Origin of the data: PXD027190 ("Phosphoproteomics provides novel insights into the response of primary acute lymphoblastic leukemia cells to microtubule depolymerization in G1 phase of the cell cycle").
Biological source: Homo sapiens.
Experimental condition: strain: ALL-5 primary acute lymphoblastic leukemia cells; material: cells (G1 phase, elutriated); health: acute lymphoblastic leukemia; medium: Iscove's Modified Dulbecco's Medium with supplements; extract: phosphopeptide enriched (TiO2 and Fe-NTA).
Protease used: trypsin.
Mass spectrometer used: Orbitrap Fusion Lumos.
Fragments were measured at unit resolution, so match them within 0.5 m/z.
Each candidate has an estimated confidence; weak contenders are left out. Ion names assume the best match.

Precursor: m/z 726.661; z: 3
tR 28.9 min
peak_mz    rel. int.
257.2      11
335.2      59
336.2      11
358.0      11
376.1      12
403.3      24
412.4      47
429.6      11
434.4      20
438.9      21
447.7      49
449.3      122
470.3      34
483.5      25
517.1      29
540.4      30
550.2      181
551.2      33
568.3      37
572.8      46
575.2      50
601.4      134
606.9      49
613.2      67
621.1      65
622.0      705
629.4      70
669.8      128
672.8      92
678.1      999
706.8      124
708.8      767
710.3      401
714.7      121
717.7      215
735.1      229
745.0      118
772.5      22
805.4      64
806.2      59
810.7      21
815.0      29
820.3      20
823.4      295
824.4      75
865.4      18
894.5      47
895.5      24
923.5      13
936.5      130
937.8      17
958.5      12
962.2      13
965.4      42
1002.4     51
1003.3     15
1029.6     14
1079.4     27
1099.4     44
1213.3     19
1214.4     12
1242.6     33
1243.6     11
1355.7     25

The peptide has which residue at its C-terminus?
Arginine, written R.

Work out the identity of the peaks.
{"y(2)": 335.2, "y(3)": 449.3, "b(4)-H3PO4": 470.3, "y(4)": 550.2, "y(4) isotope": 551.2, "b(4)": 568.3, "b(11)-H3PO4^2": 572.8, "b(11)^2": 622.0, "b(12)-H3PO4^2": 629.4, "y(11)^2 or b(12)^2": 678.1, "y(5)": 710.3, "b(13)^2": 735.1, "b(14)^2": 815.0, "y(6) or b(7)": 823.4, "b(8)": 894.5, "b(8) isotope": 895.5, "y(7)": 936.5, "b(9)": 965.4, "b(17)^2": 1002.4, "b(10)": 1079.4, "y(8)": 1099.4, "b(11)": 1242.6, "b(11) isotope": 1243.6}

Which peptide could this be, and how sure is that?
1. [TMT6plex]-GGGS[Phospho]PSAAANYLLC[Carbamidomethyl]TNC[Carbamidomethyl]R 0.90
2. [TMT6plex]-GGGSPS[Phospho]AAANYLLC[Carbamidomethyl]TNC[Carbamidomethyl]R 0.05
Positional isomers that this scan does not fully resolve.

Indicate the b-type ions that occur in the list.
b4, b8, b9, b10, b11, b13, b14 and b17.

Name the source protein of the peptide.
Sestrin-3 (SESN3, P58005), residues 4 to 21.

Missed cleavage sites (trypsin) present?
Zero.